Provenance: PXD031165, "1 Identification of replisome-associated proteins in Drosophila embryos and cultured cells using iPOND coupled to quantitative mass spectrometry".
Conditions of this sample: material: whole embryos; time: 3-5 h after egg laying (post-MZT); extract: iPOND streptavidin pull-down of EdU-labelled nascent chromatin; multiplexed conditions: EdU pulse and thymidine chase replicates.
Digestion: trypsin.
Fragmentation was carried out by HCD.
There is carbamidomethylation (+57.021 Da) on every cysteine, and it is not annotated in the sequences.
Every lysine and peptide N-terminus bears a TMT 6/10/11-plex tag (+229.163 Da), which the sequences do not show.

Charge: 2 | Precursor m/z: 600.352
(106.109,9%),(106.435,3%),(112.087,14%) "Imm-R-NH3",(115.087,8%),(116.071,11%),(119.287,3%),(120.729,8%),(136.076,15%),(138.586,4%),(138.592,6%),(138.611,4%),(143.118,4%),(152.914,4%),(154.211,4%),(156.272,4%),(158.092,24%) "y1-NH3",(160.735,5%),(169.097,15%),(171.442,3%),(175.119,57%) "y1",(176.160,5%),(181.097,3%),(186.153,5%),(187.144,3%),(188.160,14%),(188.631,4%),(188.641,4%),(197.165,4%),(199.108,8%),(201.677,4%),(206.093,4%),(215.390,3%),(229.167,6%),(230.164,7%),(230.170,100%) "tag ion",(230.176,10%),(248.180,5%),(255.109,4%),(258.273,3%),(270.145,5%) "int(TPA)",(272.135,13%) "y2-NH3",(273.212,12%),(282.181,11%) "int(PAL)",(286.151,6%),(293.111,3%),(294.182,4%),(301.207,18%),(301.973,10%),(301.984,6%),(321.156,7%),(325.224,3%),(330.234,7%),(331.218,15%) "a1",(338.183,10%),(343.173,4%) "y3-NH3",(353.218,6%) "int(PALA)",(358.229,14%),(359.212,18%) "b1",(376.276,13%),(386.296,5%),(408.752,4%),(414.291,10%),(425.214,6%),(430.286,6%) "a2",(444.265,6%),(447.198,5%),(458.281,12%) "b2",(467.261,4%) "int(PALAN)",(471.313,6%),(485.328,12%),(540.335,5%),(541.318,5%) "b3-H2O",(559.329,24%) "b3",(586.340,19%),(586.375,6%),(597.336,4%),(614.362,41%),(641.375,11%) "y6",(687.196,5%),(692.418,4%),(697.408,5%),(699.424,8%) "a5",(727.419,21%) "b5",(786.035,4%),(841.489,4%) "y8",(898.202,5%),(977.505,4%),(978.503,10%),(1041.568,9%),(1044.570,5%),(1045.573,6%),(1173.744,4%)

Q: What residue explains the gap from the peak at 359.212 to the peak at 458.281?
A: The step is 99.069; valine (V) has residue mass 99.068 and matches it.

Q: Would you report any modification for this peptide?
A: No, there is none to report.

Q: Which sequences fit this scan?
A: EVTPALANR
Reliability: highly likely

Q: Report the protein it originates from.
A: Protein dalmatian (dmt, Q9VH89), residues 615 to 623.

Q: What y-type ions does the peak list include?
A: y1, y6 and y8.